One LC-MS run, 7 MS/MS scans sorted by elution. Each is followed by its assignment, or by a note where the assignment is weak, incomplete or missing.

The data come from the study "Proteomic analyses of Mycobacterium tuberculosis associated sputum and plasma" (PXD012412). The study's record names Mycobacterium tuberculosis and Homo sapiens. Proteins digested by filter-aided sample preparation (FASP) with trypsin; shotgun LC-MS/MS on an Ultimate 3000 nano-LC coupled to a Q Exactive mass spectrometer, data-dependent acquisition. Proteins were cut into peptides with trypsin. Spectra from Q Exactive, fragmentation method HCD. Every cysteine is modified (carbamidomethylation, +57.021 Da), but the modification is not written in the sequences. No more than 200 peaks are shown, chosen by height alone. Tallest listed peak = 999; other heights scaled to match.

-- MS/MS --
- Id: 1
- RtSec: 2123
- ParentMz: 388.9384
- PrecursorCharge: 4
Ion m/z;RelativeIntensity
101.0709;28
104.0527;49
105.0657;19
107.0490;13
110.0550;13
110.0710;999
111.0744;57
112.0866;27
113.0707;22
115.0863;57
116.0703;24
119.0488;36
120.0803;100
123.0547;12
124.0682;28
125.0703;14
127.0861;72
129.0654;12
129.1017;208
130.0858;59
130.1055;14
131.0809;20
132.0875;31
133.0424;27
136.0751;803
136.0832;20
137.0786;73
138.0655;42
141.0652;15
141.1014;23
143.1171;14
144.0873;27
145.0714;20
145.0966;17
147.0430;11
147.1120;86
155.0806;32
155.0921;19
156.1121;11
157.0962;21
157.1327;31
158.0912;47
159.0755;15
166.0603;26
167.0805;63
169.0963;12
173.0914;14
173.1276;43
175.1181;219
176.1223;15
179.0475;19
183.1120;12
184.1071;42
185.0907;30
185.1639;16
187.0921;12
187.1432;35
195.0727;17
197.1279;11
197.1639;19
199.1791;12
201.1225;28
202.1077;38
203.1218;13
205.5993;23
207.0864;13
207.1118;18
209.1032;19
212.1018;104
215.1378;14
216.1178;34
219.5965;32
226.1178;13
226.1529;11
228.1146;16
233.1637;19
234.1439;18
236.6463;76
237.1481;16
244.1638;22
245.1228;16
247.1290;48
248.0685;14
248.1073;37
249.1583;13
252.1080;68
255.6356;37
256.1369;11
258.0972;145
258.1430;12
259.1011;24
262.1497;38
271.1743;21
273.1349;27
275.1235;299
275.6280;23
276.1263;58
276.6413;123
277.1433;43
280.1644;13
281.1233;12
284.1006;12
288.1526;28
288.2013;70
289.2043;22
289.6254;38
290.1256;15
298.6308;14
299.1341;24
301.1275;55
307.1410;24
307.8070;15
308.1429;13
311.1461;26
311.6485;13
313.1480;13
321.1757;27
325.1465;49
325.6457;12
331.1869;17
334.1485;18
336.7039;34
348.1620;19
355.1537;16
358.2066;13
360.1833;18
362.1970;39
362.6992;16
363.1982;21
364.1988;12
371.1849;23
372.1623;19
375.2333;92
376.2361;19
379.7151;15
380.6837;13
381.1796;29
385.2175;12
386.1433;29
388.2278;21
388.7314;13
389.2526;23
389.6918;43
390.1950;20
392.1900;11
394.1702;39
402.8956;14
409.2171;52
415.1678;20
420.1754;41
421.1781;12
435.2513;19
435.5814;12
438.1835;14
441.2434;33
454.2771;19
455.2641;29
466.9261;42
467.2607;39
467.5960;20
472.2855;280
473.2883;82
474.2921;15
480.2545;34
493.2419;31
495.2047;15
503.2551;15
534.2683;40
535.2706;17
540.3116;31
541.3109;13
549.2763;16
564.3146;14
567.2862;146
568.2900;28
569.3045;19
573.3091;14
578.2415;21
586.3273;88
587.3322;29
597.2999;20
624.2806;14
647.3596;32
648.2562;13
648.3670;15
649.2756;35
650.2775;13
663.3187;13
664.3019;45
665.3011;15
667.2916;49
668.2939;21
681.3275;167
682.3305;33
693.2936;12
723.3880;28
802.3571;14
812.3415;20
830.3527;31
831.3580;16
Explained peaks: none
Rank 1: not identified

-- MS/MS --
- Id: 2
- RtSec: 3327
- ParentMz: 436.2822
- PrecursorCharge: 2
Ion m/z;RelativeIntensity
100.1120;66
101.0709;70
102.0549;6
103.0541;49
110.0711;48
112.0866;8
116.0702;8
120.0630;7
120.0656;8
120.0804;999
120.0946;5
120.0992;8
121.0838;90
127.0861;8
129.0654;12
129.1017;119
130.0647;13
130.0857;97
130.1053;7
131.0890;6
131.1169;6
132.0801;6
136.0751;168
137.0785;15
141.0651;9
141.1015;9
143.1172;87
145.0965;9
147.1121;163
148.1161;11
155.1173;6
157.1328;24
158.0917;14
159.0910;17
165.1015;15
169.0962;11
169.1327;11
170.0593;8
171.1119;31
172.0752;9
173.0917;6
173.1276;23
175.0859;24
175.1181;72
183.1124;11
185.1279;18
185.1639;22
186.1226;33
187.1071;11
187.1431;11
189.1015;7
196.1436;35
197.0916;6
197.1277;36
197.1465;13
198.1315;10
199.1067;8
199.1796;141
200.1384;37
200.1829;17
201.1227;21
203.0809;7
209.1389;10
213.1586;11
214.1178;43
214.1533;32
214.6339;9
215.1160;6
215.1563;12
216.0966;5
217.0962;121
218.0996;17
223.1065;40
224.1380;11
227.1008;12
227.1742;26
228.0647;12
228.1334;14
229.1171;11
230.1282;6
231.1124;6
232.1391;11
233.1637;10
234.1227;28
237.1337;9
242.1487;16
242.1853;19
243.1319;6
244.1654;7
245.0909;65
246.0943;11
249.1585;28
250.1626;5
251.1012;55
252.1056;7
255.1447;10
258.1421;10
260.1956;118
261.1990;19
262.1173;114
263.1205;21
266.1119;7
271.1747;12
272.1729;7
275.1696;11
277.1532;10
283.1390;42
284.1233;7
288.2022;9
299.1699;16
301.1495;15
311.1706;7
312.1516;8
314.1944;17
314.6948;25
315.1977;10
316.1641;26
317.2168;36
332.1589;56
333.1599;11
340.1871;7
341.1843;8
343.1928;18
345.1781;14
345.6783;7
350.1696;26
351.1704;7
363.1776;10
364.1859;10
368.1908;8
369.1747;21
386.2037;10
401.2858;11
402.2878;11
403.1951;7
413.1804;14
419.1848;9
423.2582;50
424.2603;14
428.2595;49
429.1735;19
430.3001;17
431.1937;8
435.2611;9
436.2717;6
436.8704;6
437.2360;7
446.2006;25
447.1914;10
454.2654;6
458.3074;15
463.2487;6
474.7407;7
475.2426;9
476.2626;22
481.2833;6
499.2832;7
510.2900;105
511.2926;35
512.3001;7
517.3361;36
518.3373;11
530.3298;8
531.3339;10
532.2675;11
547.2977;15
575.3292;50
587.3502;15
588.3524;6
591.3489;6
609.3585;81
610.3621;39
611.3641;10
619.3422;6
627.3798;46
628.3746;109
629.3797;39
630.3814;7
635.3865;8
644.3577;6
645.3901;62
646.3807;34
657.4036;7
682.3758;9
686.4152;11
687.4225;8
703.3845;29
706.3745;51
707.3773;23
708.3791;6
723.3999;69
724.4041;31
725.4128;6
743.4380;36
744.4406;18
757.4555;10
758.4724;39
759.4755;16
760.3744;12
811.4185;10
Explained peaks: y1 +K (147.1121), y2 +L (260.1956), y3 +G (317.2168), y4 +L (430.3001), y5 +S (517.3361), y6 +Q (645.3901), y7 +L (758.4724), b2 +LL (227.1742), y1-H2O (129.1017), y1-NH3 (130.0857), y2-H2O (242.1853), y6-H2O (627.3798), y6-H2O 2+ (314.1944), a2 (199.1796), immonium Q (101.0709), y1-H2O 13C (130.1053), y1-NH3 13C (131.0890), y1 13C (148.1161), a2 13C (200.1829), y2 13C (261.1990), y5 13C (518.3373), y7 13C (759.4755)
Rank 1: LLQSLGLK - 99%
Probably mixed in: FNVSYLK (2+, m/z 435.74): b2 (262.1173), y3 (423.2582), y4 (510.2900), y5 (609.3585), y6 (723.3999)

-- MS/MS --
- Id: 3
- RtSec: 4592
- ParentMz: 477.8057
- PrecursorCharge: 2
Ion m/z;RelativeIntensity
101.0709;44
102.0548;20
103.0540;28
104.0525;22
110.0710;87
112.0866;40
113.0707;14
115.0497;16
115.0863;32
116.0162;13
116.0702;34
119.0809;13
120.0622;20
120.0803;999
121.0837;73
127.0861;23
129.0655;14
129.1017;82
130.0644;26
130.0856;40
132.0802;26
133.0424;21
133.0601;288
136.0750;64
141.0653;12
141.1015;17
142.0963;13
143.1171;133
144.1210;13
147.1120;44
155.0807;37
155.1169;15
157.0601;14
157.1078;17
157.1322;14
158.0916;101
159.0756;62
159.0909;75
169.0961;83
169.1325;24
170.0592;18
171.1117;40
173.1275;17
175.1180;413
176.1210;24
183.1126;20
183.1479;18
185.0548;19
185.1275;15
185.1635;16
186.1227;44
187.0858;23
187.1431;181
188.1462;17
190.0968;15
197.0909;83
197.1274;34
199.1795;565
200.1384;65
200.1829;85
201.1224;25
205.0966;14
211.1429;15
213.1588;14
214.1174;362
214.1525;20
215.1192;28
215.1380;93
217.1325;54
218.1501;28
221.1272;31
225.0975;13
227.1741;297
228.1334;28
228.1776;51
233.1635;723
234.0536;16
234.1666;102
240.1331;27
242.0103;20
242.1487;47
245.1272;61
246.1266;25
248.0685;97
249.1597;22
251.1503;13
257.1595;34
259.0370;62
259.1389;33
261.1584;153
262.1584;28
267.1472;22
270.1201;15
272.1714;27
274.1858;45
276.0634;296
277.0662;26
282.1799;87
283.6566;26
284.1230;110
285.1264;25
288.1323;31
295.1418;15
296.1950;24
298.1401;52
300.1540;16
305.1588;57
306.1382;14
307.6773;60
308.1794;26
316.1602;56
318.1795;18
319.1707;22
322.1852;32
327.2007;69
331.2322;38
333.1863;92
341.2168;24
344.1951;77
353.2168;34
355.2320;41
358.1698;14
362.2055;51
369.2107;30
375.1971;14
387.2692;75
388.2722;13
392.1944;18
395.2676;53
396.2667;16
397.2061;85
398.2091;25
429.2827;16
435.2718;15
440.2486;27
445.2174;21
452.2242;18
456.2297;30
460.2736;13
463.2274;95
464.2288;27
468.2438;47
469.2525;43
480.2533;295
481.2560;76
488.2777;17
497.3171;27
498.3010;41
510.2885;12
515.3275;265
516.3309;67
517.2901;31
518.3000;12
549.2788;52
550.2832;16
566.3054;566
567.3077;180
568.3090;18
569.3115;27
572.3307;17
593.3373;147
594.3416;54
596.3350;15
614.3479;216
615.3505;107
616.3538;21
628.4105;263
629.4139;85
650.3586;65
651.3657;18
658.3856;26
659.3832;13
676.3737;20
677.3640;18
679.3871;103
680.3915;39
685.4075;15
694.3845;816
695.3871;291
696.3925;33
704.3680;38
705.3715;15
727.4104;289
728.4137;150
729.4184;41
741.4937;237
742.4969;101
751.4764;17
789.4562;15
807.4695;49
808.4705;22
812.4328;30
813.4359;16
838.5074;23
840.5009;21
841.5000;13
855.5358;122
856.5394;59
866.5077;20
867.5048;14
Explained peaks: y1 +R (175.1180), y2 +V (274.1858), y3 +I (387.2692), y4 +Q (515.3275), y5 +L (628.4105), y6 +L (741.4937), y7 +N (855.5358), b2 +VN (214.1174), b3 +L (327.2007), y1-H2O (157.1078), y1-NH3 (158.0916), y2-NH3 (257.1595), y4-H2O (497.3171), y4-NH3 (498.3010), y7-NH3 (838.5074), b2-NH3 (197.0909), a2 (186.1227), immonium Q (101.0709), immonium R-NH3 (112.0866), y1 13C (176.1210), b2 13C (215.1192), y3 13C (388.2722), y4 13C (516.3309), y5 13C (629.4139), y6 13C (742.4969), y7 13C (856.5394)
Rank 1: VNLLQIVR - 99%
Probably mixed in: FITIFGTR (2+, m/z 477.77): b2 (261.1584), y3 (333.1863), b3 (362.2055), y4 (480.2533), y5 (593.3373), y6 (694.3845), y7 (807.4695)

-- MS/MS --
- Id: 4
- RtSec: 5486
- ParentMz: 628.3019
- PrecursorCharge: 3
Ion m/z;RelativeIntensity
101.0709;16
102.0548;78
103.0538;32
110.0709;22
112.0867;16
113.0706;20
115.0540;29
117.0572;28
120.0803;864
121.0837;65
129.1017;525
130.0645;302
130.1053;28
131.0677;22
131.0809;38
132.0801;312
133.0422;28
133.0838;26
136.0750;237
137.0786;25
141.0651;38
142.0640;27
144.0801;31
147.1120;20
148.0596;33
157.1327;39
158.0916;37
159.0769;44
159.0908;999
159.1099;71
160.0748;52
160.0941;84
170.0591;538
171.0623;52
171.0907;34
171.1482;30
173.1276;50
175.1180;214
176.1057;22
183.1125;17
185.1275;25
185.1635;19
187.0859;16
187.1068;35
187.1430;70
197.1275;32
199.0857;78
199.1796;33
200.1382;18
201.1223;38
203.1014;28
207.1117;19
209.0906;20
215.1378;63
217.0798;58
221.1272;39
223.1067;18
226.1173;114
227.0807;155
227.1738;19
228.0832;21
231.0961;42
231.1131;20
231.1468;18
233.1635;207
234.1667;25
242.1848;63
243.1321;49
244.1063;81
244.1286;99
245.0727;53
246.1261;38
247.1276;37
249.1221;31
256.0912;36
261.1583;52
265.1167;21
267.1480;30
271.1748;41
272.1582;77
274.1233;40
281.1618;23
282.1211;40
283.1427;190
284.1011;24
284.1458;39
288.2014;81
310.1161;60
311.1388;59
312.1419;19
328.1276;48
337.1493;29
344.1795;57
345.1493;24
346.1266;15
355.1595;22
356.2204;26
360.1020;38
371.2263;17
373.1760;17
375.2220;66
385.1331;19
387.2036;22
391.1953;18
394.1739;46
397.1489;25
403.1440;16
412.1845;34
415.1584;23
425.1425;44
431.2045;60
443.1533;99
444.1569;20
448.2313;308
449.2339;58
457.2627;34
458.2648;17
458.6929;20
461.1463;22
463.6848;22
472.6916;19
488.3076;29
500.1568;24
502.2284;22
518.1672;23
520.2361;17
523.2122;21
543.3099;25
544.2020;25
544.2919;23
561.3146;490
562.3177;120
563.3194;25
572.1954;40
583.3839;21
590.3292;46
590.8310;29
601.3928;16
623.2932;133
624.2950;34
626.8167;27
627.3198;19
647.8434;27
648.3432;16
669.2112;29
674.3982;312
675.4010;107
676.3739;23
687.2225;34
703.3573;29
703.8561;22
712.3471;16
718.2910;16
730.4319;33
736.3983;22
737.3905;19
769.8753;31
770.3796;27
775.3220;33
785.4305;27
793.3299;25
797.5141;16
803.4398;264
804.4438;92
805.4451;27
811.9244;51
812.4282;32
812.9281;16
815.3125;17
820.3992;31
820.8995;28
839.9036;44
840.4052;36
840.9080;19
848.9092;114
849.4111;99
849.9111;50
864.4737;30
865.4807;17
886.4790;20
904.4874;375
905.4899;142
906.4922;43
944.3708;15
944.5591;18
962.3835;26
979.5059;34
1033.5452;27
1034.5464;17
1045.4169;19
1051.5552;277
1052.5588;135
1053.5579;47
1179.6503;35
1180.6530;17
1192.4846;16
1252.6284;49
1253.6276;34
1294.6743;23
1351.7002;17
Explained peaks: y1 +R (175.1180), y2 +L (288.2014), y3 +C (448.2313), y4 +L (561.3146), y4 2+ (281.1618), y5 +I (674.3982), y6 +E (803.4398), y7 +T (904.4874), y8 +F (1051.5552), y9 +K (1179.6503), y9 2+ (590.3292), y10 +D (1294.6743), y10 2+ (647.8434), y12 2+ +DE (769.8753), y13 2+ +T (820.3992), y14 2+ +G (848.9092), b2 +WG (244.1063), y1-NH3 (158.0916), y2-NH3 (271.1748), y3-NH3 (431.2045), y4-NH3 (544.2919), y6-H2O (785.4305), y7-H2O (886.4790), y8-H2O (1033.5452), y11-H2O 2+ (703.3573), y14-H2O 2+ (839.9036), b7-NH3 (815.3125), b8-NH3 (962.3835), internal GT-CO (131.0809), internal GT-H2O (141.0651), internal GT (159.0769), internal IL-CO (199.1796), internal TE-CO (203.1014), internal EI-CO (215.1378), internal TD (217.0798), internal FT-CO (221.1272), internal IL (227.1738), internal TE (231.0961), internal FT-H2O (231.1131), internal EI (243.1321), internal DK (244.1286), internal FT (249.1221), internal TEI (344.1795), internal DED (360.1020), internal ILC (387.2036), internal DKF (391.1953), internal GTDE (403.1440), internal TEIL (457.2627), internal TDED (461.1463), internal EDKF (520.2361), immonium E (102.0548), immonium R-NH3 (112.0867), immonium F (120.0803), immonium C(cam) (133.0422), immonium W (159.0908), immonium F 13C (121.0837), immonium W 13C (160.0941), y3 13C (449.2339), internal TEIL 13C (458.2648), y4 13C (562.3177), y4 13C2 (563.3194), y9 2+ 13C (590.8310), y10 2+ 13C (648.3432), y5 13C (675.4010), y11-H2O 2+ 13C (703.8561), y12 2+ 13C (770.3796), y6 13C (804.4438), y6 13C2 (805.4451), y13 2+ 13C (820.8995), y14-H2O 2+ 13C (840.4052), y14-H2O 2+ 13C2 (840.9080), y14 2+ 13C (849.4111), y14 2+ 13C2 (849.9111), y7 13C (905.4899), y7 13C2 (906.4922), y8-H2O 13C (1034.5464), y8 13C (1052.5588), y8 13C2 (1053.5579), y9 13C (1180.6530)
Rank 1: WGTDEDKFTEILCLR - 99%

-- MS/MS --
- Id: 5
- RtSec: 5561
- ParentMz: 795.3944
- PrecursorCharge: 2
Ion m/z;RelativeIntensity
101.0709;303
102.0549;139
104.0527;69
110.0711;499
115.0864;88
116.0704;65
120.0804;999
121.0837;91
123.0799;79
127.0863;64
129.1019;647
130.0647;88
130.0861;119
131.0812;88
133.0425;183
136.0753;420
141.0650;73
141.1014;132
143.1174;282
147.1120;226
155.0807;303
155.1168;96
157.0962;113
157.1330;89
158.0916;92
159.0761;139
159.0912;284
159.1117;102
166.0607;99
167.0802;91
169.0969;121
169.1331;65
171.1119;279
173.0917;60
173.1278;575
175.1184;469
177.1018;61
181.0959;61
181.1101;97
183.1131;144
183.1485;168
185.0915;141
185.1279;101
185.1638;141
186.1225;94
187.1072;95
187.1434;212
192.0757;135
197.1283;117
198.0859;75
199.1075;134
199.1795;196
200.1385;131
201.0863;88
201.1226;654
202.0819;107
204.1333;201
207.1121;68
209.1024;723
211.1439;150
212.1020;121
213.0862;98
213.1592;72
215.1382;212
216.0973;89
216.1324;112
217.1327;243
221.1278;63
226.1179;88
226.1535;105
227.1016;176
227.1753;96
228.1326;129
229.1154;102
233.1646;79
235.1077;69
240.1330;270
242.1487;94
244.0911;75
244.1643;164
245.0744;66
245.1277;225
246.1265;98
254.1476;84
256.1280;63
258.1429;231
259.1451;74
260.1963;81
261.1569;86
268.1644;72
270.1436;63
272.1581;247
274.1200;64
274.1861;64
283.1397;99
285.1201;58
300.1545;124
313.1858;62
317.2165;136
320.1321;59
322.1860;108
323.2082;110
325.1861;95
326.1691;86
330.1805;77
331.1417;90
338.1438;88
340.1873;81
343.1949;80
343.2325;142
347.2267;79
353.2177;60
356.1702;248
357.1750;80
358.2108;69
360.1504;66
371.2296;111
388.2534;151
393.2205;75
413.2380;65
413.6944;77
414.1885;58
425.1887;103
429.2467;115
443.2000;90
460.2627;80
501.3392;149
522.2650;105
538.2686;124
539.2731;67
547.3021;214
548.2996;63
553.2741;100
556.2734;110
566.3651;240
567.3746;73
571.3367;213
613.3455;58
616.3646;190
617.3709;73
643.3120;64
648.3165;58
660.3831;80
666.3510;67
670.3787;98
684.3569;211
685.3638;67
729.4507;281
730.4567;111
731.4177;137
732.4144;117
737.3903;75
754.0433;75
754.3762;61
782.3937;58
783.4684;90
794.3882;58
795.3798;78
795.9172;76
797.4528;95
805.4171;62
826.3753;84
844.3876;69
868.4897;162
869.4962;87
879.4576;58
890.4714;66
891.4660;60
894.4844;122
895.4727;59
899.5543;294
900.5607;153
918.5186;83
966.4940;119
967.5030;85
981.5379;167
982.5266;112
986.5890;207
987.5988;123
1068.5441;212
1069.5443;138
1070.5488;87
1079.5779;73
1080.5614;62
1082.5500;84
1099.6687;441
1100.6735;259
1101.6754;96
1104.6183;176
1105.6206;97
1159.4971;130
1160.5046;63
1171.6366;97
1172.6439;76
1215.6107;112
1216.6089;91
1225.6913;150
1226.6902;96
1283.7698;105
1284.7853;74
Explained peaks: none
Rank 1: unassigned

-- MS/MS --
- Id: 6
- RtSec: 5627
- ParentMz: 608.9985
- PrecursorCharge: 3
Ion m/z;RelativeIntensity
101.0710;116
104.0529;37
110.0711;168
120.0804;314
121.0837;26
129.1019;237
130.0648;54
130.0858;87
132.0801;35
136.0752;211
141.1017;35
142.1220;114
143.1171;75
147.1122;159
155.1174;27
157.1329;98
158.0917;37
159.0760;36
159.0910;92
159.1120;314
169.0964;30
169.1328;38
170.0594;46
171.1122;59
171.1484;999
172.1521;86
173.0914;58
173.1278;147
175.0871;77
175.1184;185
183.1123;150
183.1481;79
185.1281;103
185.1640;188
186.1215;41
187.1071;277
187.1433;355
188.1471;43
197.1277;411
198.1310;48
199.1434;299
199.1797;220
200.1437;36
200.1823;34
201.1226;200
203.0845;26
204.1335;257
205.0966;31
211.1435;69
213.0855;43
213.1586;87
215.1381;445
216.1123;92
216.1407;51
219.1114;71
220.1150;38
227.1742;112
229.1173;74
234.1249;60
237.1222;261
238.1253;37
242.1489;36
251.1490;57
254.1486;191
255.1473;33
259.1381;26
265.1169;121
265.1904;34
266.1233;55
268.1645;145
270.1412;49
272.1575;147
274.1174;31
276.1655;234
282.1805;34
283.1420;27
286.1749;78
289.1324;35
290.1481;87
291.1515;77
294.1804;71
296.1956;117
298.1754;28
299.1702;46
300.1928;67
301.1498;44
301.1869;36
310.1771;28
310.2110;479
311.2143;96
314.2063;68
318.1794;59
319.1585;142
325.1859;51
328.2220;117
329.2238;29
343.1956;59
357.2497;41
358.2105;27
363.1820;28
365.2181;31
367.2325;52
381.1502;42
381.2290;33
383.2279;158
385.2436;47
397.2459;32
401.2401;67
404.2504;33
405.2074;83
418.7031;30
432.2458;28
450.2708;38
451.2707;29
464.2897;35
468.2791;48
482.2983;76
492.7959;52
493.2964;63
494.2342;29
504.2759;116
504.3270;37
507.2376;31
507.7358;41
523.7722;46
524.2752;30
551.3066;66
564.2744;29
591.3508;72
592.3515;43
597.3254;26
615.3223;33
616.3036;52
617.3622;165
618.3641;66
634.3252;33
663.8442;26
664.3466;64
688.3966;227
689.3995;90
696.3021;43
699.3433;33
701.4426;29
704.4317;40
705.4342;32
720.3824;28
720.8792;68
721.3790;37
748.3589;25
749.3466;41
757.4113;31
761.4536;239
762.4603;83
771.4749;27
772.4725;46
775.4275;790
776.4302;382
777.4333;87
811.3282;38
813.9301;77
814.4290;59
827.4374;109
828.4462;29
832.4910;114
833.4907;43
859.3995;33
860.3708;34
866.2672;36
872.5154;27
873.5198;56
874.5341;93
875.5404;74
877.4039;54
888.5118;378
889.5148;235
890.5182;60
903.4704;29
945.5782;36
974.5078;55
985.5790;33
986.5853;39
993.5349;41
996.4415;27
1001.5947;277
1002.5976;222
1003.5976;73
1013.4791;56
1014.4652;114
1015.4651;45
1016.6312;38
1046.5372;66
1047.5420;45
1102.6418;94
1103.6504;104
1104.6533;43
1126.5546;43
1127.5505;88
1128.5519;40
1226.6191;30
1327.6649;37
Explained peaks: none
Rank 1: unidentified
Seems to contain ions of: ITLLSALVETR (2+, m/z 608.36): y1 (175.1184), b2 (215.1381), y2 (276.1655), b3 (328.2220), y3 (405.2074), y4 (504.2759), y5 (617.3622), y6 (688.3966), y7 (775.4275), y8 (888.5118), y9 (1001.5947), y10 (1102.6418)

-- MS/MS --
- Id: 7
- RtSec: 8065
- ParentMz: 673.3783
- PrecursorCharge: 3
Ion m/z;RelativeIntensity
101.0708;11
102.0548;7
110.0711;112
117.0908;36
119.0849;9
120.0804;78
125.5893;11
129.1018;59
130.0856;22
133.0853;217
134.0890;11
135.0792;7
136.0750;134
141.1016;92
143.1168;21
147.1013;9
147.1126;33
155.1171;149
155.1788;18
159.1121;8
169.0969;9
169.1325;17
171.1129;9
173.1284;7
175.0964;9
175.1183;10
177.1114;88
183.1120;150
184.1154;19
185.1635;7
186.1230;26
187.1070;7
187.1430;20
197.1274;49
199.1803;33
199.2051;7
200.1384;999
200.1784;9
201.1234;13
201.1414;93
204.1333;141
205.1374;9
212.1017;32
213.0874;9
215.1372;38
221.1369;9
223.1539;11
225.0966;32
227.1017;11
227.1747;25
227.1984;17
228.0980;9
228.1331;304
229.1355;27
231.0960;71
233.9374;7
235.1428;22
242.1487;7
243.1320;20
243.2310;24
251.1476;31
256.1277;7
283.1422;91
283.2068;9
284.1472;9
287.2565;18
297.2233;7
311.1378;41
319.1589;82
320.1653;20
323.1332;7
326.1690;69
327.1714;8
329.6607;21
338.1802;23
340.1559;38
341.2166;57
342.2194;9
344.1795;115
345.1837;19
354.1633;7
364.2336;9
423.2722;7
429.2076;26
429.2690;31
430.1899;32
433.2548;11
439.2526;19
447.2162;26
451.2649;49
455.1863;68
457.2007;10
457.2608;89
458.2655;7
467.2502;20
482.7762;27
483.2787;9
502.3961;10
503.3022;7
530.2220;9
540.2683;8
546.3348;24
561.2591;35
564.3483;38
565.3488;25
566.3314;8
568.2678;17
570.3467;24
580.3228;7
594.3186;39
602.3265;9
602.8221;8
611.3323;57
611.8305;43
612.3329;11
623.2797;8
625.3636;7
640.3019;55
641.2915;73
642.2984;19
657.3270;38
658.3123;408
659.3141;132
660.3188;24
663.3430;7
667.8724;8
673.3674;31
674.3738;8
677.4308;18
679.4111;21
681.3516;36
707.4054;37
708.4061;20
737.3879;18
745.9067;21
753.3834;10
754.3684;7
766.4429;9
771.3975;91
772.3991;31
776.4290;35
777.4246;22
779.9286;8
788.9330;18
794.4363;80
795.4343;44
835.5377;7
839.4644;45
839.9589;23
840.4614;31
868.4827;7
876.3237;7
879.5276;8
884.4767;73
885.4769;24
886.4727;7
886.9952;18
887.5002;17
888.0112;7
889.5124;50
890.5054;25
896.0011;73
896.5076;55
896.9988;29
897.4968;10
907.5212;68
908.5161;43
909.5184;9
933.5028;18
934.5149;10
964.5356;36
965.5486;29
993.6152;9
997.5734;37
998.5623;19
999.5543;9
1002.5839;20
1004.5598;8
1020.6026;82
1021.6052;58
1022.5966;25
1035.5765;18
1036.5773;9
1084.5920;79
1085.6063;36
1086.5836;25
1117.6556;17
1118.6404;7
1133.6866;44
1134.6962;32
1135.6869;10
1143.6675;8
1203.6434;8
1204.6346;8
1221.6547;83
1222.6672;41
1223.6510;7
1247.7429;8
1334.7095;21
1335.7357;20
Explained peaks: y1 +K (147.1126), y7 (737.3879), y9 +KV (964.5356), y9 2+ (482.7762), y10 +A (1035.5765), y12 +LV (1247.7429), y16 2+ (839.4644), y17 2+ +L (896.0011), b2 +NI (228.1331), b3 +L (341.2166), b7 (771.3975), b8 +L (884.4767), y1-H2O (129.1018), y1-NH3 (130.0856), y2-NH3 (201.1234), y17-H2O 2+ (886.9952), b7-H2O (753.3834), b7-NH3 (754.3684), a2 (200.1384), internal GLA (242.1487), immonium E (102.0548), immonium F (120.0804), a2 13C (201.1414), b2 13C (229.1355), b3 13C (342.2194), y9 2+ 13C (483.2787), b7 13C (772.3991), y16 2+ 13C (839.9589), y16 2+ 13C2 (840.4614), b8 13C (885.4769), b8 13C2 (886.4727), y17-H2O 2+ 13C (887.5002), y17 2+ 13C (896.5076), y10 13C (1036.5773)
Rank 1: NILVSEDLVAKVSDFGLAK - 55%